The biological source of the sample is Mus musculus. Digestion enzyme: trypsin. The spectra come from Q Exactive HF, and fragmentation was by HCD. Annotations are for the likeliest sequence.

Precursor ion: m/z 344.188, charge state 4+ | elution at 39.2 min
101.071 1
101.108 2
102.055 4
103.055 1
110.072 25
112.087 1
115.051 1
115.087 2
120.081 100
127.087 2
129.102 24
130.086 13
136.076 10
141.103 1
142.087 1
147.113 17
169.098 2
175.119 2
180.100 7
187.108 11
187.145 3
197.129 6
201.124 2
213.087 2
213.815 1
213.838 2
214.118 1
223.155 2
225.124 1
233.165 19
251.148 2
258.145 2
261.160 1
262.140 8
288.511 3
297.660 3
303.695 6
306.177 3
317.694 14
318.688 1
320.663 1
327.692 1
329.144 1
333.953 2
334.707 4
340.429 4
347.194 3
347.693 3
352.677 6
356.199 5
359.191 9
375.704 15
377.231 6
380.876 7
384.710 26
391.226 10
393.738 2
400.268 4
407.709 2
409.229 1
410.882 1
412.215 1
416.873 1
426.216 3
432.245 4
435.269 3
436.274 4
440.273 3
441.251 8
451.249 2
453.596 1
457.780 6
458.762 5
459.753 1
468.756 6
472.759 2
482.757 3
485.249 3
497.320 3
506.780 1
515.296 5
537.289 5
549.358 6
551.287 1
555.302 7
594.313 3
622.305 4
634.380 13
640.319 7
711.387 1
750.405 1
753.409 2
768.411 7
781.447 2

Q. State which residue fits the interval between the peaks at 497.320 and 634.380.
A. The gap amounts to 137.060; the matching residue is histidine (H) at residue mass 137.059.

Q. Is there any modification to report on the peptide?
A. Nope.

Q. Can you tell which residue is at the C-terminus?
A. Lysine [K].

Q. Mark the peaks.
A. imm(Q) (101.071), imm(K) (101.108), imm(H) (110.072), imm(R-NH3) (112.087), b_2-NH3++ (120.081), y_1-H2O (129.102), y_1-NH3 (130.086), imm(Y) (136.076), internal AP-CO (141.103), y_1 (147.113), internal AP (169.098), y_3++ (180.100), internal PD (213.087), y_2 (262.140), b_5++ (317.694), y_3 (359.191), b_6++ (391.226), y_4-H2O (412.215), b_7++ (472.759), b_4 (497.320), b_5 (634.380), b_6 (781.447)

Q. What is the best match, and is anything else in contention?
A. VRLQHFYAPDK (very high, 99%)